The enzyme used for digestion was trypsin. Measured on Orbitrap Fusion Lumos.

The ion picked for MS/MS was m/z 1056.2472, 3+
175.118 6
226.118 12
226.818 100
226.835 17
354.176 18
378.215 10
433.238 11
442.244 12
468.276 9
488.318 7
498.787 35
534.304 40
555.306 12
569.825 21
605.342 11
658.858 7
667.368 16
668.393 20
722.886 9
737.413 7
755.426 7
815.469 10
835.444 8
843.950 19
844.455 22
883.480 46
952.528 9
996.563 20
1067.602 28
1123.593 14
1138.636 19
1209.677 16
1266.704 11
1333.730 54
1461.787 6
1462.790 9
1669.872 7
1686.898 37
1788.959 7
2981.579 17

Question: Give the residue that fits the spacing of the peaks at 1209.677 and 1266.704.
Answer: The interval measures 57.027 and matches glycine (G), residue mass 57.021.

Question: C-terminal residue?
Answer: Arginine, symbol R.

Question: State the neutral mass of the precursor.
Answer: Multiplying (m/z − 1.00728) by 3 gives a neutral mass of 3165.720 Da.

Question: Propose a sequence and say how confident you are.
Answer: [TMTpro]-YSISQLAAAGLTPQQPLGNHQQASLLR
Confidence: almost certain, 99%
Could also be: none close

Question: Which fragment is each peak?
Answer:
* 175.118 = y1
* 488.318 = y4
* 815.469 = y7
* 952.528 = y8
* 1123.593 = y10
* 1333.730 = y12
* 667.368 = y12++
* 1461.787 = y13
* 1686.898 = y15
* 843.950 = y15++
* 468.276 = b1
* 555.306 = b2
* 668.393 = b3
* 755.426 = b4
* 883.480 = b5
* 996.563 = b6
* 1067.602 = b7
* 1138.636 = b8
* 1209.677 = b9
* 1266.704 = b10
* 658.858 = y12-NH3++
* 722.886 = y13-NH3++
* 1669.872 = y15-NH3
* 835.444 = y15-NH3++
* 737.413 = b4-H2O
* 226.118 = int. PQ
* 354.176 = int. PQQ
* 844.455 = y15++ isotope
* 1462.790 = y13 isotope

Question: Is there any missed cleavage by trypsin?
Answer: No, none.

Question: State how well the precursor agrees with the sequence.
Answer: The theoretical value, m/z 1056.2479, yields a relative error of -0.7 ppm.

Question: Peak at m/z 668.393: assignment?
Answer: The identity of the m/z 668.393 peak is b3: the first 3 residues (YSI), charge 1+.

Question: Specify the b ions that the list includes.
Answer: b1, b2, b3, b4, b5, b6, b7, b8, b9 and b10.